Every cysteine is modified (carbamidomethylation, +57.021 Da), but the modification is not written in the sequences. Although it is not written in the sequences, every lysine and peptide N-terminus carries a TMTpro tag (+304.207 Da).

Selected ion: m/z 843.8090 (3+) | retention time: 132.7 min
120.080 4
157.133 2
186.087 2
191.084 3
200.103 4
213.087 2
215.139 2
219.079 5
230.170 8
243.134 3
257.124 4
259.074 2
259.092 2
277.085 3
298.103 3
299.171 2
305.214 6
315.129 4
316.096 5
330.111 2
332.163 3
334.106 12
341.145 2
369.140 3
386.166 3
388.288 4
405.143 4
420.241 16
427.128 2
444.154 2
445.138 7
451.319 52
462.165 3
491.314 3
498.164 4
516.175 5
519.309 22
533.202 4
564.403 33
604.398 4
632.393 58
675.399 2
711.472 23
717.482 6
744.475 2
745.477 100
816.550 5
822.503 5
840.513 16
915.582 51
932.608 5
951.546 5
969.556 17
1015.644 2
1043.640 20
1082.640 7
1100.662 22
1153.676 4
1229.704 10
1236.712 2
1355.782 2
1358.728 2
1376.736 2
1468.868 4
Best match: DVLLVAQGEM[Oxidation]ALEEFLK (99%)
Elemental formula: C102[13C]14H191N21[15N]4O34S | Precursor error: -0.2 ppm | Explained intensity: 89% | Bond coverage: 15 of 16 | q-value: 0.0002 | Source protein: Cytoplasmic dynein 1 heavy chain 1 (Dync1h1, Q9JHU4) | Protein positions: 1446-1462 | Protein's organism: Mus musculus
Identified fragments:
m/z 745.477: b4
m/z 632.393: b3
m/z 451.319: y1
m/z 915.582: b6
m/z 564.403: y2
m/z 711.472: y3
m/z 519.309: b2
m/z 1100.662: b8
m/z 1043.640: b7
m/z 969.556: y5
m/z 840.513: y4
m/z 420.241: b1
m/z 334.106: internal-GEM[Oxidation]
m/z 1229.704: b9
m/z 1082.640: y6
m/z 717.482: a4
m/z 305.214: whole tag
m/z 951.546: y5-18
m/z 822.503: y4-18
m/z 316.096: internal-GEM[Oxidation]-18
m/z 219.079: internal-M[Oxidation]A
m/z 604.398: a3
m/z 200.103: internal-AQ
m/z 120.080: imm(F)
m/z 257.124: internal-AQG
m/z 315.129: internal-QGE
m/z 405.143: internal-GEM[Oxidation]A
m/z 1153.676: y7
m/z 191.084: internal-M[Oxidation]A-28
m/z 243.134: internal-LE
m/z 386.166: internal-AQGE
m/z 277.085: internal-EM[Oxidation]
m/z 462.165: internal-QGEM[Oxidation]
m/z 332.163: internal-M[Oxidation]AL
m/z 491.314: a2
m/z 259.092: internal-EE
m/z 1376.736: b10
m/z 259.074: internal-EM[Oxidation]-18
m/z 186.087: internal-QG
m/z 299.171: internal-VAQ
m/z 1015.644: a7
m/z 215.139: internal-LE-28
m/z 1236.712: y8-64
m/z 1358.728: b10-18

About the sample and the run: Organism: Mus musculus. Recorded for this sample: material: chondrocytes; extract: total protein (unenriched); fraction: 03. The enzyme used for digestion was trypsin. Instrument for these spectra: Orbitrap Fusion Lumos.